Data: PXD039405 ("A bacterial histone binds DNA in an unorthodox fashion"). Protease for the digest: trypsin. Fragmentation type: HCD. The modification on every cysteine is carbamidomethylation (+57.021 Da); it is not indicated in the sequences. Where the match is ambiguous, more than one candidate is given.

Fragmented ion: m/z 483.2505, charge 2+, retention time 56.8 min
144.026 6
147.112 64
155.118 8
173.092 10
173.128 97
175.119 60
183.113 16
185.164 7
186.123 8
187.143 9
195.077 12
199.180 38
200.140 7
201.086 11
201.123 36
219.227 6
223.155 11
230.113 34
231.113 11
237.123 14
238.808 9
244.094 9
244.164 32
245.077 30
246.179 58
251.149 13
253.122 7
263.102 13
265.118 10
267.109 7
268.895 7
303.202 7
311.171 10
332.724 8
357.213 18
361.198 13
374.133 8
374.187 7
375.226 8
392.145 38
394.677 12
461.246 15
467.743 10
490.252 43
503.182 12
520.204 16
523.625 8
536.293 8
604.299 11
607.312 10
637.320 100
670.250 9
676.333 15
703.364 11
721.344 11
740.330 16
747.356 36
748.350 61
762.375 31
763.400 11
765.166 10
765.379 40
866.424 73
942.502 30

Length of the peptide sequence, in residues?
The peptide has 8 residues.

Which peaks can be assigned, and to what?
147.112  y1 +K
246.179  y2 +V
375.226  y3 +E
490.252  y4 +D
637.320  y5 +F
765.379  y6 +Q
866.424  y7 +T
201.123  b2 +VT
357.213  y3-H2O
747.356  y6-H2O
748.350  y6-NH3
374.187  y6-H2O^2
183.113  b2-H2O
311.171  b3-H2O
173.128  a2
230.113  internal TQ
245.077  internal DE
263.102  internal FD
374.133  internal FDE-H2O
392.145  internal FDE
520.204  internal QFDE

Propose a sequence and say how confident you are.
VTQFDEVK
Probability: 99%

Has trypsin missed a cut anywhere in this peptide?
No site was missed.

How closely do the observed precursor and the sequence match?
Theoretical m/z = 483.2506, thus error = -0.1 ppm.

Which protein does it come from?
NADPH:quinone reductase (B9G79_01085, A0A1Z3N456, Bdellovibrio bacteriovorus), residues 163 to 170.